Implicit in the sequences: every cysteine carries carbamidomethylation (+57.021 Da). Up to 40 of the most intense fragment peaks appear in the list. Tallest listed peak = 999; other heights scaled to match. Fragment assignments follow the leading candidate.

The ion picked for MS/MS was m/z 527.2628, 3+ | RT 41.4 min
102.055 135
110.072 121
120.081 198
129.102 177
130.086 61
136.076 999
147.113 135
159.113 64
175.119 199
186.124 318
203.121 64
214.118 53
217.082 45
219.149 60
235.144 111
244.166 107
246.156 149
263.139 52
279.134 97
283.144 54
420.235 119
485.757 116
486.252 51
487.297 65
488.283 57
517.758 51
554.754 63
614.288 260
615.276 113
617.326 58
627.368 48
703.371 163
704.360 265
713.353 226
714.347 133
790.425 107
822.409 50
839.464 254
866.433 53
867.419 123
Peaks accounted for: immonium E = 102.055, immonium Y = 136.076, y1 = 175.119, internal SE = 217.082, internal VY-28 = 235.144, y2 = 246.156, internal VY = 263.139, y4 = 488.283, b5 = 614.288, y5 = 617.326, y6 = 704.360, b6 = 713.353, y7 = 867.419
Proposed peptides:
* ARQEEVYSELQ(deam)AR [fairly high, 95%]
Mods: deamidation on Q11
Molecular formula: C66H106N20O25
Precursor mass error: +1.8 ppm
Bonds covered: 7 of 12
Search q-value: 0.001
Measured neutral mass: 1578.767 Da
Order taken from the database: A1-E5, L10-Q11

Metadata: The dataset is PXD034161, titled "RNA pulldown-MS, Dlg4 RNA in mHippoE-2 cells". Organism of origin: Mus musculus. The study seeks RNA-binding proteins that prefer m6A-modified RNA, using a biotinylated RNA bait from a known m6A site in the Dlg4 (PSD-95) mRNA 3'-UTR. Lysates of a mouse hippocampal cell line were pulled down with m6A-RNA, unmodified A-RNA or no RNA, and the eluates were compared by proteomics. Recorded for this sample: strain: mHippoE-2; material: hippocampal cell line lysate; extract: RNA pulldown, streptavidin-agarose, biotin elution. Enzyme used for proteolysis: trypsin. The mass spectrometer used for acquisition was Q Exactive HF.